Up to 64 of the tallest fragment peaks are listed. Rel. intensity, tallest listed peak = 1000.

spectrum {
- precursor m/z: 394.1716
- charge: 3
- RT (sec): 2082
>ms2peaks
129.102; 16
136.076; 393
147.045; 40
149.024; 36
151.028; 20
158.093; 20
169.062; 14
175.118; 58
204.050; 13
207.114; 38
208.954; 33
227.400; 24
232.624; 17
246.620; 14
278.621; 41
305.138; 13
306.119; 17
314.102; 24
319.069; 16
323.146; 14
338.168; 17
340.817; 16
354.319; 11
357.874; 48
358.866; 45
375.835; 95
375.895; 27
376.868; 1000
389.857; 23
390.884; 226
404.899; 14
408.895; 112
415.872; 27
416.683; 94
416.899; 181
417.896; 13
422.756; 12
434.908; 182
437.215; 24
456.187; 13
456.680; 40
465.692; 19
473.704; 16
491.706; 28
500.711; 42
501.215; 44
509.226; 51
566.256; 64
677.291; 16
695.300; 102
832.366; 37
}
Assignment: YANHEEFDR
Assignment confidence: 99%
Alternative assignments: none close
Modifications: none; Chemical formula: C51H69N15O18; Theoretical neutral mass: 1179.4945 Da; Mass error: -1.3 ppm; Explained intensity: 29%; Backbone bonds with an ion: 7 of 8; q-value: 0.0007; Protein: Polyribonucleotide nucleotidyltransferase (pnp, Q04LT4); Residues: 283-291; Protein's organism: Streptococcus pneumoniae; Order not fixed by the main ion series: F7-D8
Labelled peaks: 136.08 (imm Y), 158.09 (y1-NH3), 175.12 (y1), 207.11 (a2), 323.15 (internal-ANH), 416.68 (y6++), 437.22 (y3), 473.70 (y7++), 500.71 (y8-NH3++), 501.22 (y8-NH3++ 13C), 509.23 (y8++), 566.26 (y4), 677.29 (y5-H2O), 695.30 (y5), 832.37 (y6)

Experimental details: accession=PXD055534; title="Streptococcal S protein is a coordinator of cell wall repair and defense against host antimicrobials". Organism of origin: Streptococcus pneumoniae D39. Recorded for this sample: strain: D39; material: cell lysate; medium: C+Y medium; time: exponential phase (OD600 0.2); extract: GFP-Trap pull-down. For digestion, trypsin was used. Which instrument? Orbitrap Exploris 480.